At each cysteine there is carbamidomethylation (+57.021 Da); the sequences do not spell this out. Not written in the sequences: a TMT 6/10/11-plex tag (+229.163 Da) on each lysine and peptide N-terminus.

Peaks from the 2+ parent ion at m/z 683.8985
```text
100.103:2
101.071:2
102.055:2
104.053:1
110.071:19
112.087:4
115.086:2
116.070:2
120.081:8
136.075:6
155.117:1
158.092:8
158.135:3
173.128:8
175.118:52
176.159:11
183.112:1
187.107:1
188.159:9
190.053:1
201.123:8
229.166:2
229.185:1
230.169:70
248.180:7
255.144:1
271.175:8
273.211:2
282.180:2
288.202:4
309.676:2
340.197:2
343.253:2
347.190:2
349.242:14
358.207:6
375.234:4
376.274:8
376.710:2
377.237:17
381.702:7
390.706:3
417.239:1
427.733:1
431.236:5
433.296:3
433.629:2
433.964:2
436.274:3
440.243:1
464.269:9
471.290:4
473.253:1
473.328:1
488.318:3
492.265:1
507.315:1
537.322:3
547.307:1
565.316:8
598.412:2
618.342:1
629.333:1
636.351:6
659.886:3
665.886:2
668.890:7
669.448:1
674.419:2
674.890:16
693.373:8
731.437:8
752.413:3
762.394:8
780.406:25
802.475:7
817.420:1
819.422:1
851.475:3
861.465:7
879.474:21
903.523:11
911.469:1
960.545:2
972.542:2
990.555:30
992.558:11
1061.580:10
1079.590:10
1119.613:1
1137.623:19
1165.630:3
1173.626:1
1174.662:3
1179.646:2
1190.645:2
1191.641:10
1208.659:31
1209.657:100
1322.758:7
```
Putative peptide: FSTAGSVLSIR [very strong]
Monoisotopic mass: 1365.7819 Da; Explained intensity: 58%; Bond coverage: 10 of 10; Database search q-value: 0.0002; Order not shown by the fragments: none
Ion assignments: imm R-NH3 (112.087), imm F (120.081), y1-NH3 (158.092), internal-LS-CO (173.128), y1 (175.118), internal-LS-H2O (183.112), internal-SV (187.107), internal-LS (201.123), tag ion (230.169), y2-NH3 (271.175), y2 (288.202), a1 (349.242), y3-NH3 (358.207), y3 (375.234), b1 (377.237), a2 (436.274), b2 (464.269), y4-NH3 (471.290), y4 (488.318), a3 (537.322), b3-H2O (547.307), b3 (565.316), b4-H2O (618.342), b4 (636.351), y6 (674.419), precursor-H2O²⁺ (674.890), b5 (693.373), y7 (731.437), a6 (752.413), b6-H2O (762.394), b6 (780.406), y8 (802.475), a7 (851.475), b7-H2O (861.465), b7 (879.474), y9 (903.523), y10-H2O (972.542), y10 (990.555), b8 (992.558), b9-H2O (1061.580), b9 (1079.590), b10-H2O (1174.662)

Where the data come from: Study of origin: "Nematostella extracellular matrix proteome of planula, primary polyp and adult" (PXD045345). The origin of the sample is Nematostella vectensis. Sample details: material: decellularized mesoglea (extracellular matrix). Enzyme: trypsin. The instrument in this experiment was Q Exactive.